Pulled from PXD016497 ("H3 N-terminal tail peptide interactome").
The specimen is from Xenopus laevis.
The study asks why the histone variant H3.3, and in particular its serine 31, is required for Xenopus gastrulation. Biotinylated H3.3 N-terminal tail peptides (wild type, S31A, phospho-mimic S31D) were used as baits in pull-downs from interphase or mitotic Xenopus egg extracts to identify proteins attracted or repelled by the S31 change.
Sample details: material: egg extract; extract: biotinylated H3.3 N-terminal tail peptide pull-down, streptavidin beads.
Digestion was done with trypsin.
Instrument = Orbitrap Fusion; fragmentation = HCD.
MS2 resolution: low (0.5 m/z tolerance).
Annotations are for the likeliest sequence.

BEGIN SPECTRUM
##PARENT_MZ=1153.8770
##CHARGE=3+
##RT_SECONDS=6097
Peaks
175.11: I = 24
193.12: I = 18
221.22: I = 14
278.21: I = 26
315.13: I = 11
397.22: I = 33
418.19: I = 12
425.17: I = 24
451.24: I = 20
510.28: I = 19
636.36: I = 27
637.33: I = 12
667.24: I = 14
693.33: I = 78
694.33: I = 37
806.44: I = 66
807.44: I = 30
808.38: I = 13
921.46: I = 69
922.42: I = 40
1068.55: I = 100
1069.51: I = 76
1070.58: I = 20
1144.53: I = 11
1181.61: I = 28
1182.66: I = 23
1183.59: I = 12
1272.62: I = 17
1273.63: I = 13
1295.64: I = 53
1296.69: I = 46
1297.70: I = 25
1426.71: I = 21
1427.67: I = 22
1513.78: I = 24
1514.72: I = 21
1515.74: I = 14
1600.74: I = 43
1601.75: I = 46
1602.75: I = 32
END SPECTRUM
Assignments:
| m/z | ion |
|---|---|
| 175.11 | y1 |
| 193.12 | a2 |
| 221.22 | b2 |
| 278.21 | b3 |
| 397.22 | a4 |
| 425.17 | b4 |
| 451.24 | y3 |
| 510.28 | a5 |
| 636.36 | y5 |
| 637.33 | y5 isotope |
| 667.24 | b6 |
| 693.33 | y6 |
| 694.33 | y6 isotope |
| 806.44 | y7 |
| 807.44 | y7 isotope |
| 921.46 | y8 |
| 922.42 | y8 isotope |
| 1068.55 | y9 |
| 1069.51 | y9 isotope |
| 1144.53 | b10 |
| 1181.61 | y10 |
| 1182.66 | y10 isotope |
| 1272.62 | b11 |
| 1273.63 | b11 isotope |
| 1295.64 | y11 |
| 1296.69 | y11 isotope |
| 1426.71 | y12 |
| 1427.67 | y12 isotope |
| 1513.78 | y13 |
| 1514.72 | y13 isotope |
| 1600.74 | y14 |
| 1601.75 | y14 isotope |
ID: GYGFIEYDKAQSSQDAVSSMNLFDLGGQYLR
Estimated confidence: confident, 99%
Elemental formula: C153H227N39O51S
Theoretical neutral mass: 3458.6089 Da
Intensity explained: 89%
Backbone bonds with an ion: 18 of 30
Stretches of unproven order: G1-Y2, I5-E6, Y7-A10, S12-V17, G27-Q28, Y29-L30